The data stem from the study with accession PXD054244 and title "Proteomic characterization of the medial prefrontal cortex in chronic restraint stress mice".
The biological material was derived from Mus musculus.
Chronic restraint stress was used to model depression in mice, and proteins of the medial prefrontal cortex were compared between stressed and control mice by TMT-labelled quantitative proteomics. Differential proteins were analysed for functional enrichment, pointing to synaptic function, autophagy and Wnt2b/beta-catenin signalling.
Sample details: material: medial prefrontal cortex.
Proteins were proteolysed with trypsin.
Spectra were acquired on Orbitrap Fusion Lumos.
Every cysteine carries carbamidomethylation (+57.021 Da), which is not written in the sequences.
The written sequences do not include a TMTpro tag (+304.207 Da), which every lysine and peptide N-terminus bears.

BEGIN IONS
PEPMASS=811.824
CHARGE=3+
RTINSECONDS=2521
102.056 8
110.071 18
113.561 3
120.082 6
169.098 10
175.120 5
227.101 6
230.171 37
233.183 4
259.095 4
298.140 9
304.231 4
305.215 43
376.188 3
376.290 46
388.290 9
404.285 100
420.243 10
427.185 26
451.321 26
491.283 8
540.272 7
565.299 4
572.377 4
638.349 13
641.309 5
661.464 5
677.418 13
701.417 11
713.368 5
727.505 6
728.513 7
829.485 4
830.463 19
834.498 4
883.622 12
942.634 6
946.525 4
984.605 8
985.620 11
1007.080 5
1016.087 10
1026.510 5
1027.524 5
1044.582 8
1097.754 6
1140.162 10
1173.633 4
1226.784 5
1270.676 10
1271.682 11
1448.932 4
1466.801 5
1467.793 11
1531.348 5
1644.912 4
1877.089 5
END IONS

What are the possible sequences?
#1 VPAEEITYETLKK | confident, 99%

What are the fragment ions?
y1 451.32
y2 883.62
y4 1097.75
y5 1226.78
b1 404.29
b3 572.38
b4 701.42
b5 830.46
b7 1044.58
y12-NH3²⁺ 1007.08
a1 376.29
int PAE 298.14
int PAEE 427.19
imm(E) 102.06
tag ion 305.22

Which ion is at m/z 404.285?
m/z 404.285 is identified as b1, representing the first residue (V), charge 1+.

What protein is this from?
Protein EFR3 homolog B (Efr3b, Q6ZQ18), residues 716 to 728.

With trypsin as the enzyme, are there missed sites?
The missed-cleavage count is 1, with no cut after K12.